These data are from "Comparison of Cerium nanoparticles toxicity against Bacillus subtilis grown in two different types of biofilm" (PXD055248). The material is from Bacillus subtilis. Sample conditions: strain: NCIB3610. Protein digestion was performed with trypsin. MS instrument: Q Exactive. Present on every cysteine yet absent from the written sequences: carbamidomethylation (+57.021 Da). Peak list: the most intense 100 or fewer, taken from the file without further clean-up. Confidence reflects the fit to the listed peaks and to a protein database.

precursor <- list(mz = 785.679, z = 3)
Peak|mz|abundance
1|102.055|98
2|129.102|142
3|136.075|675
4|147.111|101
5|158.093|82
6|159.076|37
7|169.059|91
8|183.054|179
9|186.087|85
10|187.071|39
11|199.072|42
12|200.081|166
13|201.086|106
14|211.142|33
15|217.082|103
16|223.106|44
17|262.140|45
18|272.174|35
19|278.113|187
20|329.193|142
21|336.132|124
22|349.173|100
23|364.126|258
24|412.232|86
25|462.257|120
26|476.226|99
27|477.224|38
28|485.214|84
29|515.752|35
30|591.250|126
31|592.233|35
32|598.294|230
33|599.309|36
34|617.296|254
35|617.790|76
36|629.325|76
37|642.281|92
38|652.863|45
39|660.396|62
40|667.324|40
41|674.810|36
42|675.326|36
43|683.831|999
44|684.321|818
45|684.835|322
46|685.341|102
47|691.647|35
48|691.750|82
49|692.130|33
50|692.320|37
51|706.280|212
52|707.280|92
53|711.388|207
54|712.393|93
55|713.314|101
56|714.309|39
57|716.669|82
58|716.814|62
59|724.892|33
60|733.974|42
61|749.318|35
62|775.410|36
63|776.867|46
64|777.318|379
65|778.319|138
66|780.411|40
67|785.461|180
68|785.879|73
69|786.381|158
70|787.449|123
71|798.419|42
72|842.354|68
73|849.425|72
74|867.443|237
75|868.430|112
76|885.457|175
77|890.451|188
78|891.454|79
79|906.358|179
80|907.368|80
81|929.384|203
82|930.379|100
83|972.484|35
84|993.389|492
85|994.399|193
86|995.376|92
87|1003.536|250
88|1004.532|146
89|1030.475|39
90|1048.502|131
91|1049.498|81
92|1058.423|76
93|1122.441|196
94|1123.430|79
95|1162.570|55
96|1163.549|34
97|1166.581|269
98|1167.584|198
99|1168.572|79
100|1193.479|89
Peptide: IPVCGAISSYNAESEADDM[+15.9949]GPR (secure)
Modified residues: oxidation on M19
Molecular formula: C96H151N27O38S2
Calculated mass: 2354.0155 Da
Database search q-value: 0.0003
From protein: Putative NADP-dependent oxidoreductase YfmJ (yfmJ, O34812)
Species: Bacillus subtilis
Explained peaks: y2+ = 272.174, y3+ = 329.193, y4+ = 476.226, y5+ = 591.250, y6+ = 706.280, y7+ = 777.318, y8+ = 906.358, y9+ = 993.389, y10+ = 1122.441, y11+ = 1193.479, b2+ = 211.142, b6+ = 598.294, b7+ = 711.388, b8+ = 798.419, b9+ = 885.457, b10+ = 1048.502, b11+ = 1162.570, y1-NH3+ = 158.093, y4-CH4SO+ = 412.232, y6-CH4SO+ = 642.281, b8-H2O+ = 780.411, b9-H2O+ = 867.443, internal-PVCGA = 485.214, imm E = 102.055, imm Y = 136.075, y6+ iso1 = 707.280, b7+ iso1 = 712.393, y7+ iso1 = 778.319, y8+ iso1 = 907.368, y9+ iso1 = 994.399, b10+ iso1 = 1049.498